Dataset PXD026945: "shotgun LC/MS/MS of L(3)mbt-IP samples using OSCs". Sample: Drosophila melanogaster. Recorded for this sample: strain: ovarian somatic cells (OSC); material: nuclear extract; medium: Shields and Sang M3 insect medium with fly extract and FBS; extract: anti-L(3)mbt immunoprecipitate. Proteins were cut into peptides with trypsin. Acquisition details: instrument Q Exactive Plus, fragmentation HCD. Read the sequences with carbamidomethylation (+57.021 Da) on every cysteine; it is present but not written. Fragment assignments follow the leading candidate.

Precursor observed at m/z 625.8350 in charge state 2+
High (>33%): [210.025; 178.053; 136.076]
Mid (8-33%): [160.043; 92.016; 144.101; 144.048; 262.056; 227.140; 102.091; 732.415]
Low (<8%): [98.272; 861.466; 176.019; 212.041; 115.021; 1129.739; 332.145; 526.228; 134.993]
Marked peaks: 136.076 Y immonium, 227.140 b2, 732.415 y7, 861.466 y8
Proposed sequence: (ac)-ALYETVEKGAK - 90%
Chemical formula: C56H91N13O19
Calculated mass: 1249.6554 Da
Bond coverage: 3 of 10
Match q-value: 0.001
Observed mass: 1249.655 Da